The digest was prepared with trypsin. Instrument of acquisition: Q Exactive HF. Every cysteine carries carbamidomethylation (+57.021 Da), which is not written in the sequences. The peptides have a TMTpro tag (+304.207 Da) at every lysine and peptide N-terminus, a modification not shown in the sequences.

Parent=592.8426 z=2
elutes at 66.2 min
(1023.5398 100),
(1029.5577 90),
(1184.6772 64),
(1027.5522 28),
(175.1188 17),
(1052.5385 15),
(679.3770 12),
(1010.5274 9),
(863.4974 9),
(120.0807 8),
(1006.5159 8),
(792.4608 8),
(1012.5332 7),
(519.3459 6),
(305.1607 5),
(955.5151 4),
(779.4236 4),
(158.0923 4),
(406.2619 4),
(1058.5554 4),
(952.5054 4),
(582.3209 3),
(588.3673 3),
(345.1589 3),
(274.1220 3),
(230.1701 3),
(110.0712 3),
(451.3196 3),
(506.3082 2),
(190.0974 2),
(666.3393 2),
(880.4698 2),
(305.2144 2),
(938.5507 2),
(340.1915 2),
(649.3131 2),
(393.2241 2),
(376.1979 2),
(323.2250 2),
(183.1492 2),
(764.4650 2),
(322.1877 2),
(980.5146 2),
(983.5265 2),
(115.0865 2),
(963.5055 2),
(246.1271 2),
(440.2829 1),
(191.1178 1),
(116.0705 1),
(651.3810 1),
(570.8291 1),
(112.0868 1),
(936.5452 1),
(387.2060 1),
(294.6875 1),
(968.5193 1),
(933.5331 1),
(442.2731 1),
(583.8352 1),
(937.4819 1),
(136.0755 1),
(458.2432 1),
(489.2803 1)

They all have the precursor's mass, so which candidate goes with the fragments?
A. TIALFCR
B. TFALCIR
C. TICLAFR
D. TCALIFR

C.

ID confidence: 99%
Peak identities: 112.0868 (imm R-NH3) | 120.0807 (imm F) | 158.0923 (y1-NH3) | 175.1188 (y1) | 305.1607 (y2-NH3) | 305.2144 (cleaved tag) | 322.1877 (y2) | 376.1979 (y3-NH3) | 393.2241 (y3) | 406.2619 (b1) | 489.2803 (y4-NH3) | 506.3082 (y4) | 519.3459 (b2) | 583.8352 (p-H2O²⁺) | 649.3131 (y5-NH3) | 651.3810 (a3) | 666.3393 (y5) | 679.3770 (b3) | 764.4650 (a4) | 779.4236 (y6) | 792.4608 (b4) | 863.4974 (b5) | 1184.6772 (p)